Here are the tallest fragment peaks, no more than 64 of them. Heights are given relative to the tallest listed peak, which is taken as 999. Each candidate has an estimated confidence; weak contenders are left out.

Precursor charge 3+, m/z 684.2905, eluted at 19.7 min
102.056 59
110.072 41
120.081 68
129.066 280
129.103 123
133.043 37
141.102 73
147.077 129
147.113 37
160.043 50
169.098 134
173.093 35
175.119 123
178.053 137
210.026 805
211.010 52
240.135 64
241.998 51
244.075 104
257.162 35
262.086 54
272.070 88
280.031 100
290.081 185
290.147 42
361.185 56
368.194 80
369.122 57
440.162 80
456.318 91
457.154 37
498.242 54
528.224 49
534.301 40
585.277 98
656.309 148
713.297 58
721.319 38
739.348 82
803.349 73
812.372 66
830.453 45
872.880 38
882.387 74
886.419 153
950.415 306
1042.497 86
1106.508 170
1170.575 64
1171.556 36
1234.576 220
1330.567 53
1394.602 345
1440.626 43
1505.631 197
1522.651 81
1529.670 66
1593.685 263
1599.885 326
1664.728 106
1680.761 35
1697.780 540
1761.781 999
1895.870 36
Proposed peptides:
  EC[Carbamidomethyl]PAAQC[Carbamidomethyl]GAGVFM[Oxidation]ASHADR (near certain, 99%)
Theoretical neutral mass: 2049.8455 Da
Precursor mass error: +2.0 ppm
Explained intensity: 66%
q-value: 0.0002
From protein: Ribosomal protein s27a, putative (ACA1_184040, L8H9Q4)
Organism: Acanthamoeba castellanii
Peaks accounted for: 1761.781 -> y17; 1697.780 -> y17-CH4SO; 1394.602 -> y13; 950.415 -> y8; 129.066 -> GA internal; 1593.685 -> y15; 1234.576 -> y12; 1505.631 -> y14-NH3; 290.081 -> b2; 1106.508 -> y10; 886.419 -> y8-CH4SO; 656.309 -> y6; 169.098 -> PA internal; 175.119 -> y1; 1664.728 -> y16; 585.277 -> y5; 272.070 -> b2-H2O; 739.348 -> y7-CH4SO; 1522.651 -> y14; 368.194 -> PAAQ internal; 440.162 -> b4-H2O; 141.102 -> PA-CO internal; 803.349 -> y7; 120.081 -> immonium F; 240.135 -> PAA internal; 1170.575 -> y12-CH4SO; 102.056 -> a1; 369.122 -> b3-H2O; 361.185 -> y3; 498.242 -> y4; 262.086 -> a2; 528.224 -> PAAQC[Carbamidomethyl] internal; 290.147 -> y2; 110.072 -> immonium H; 872.880 -> y17-NH3^2; 133.043 -> immonium C(cam)

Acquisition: Sample origin: Acanthamoeba castellanii str. Neff. The enzyme used for digestion was trypsin.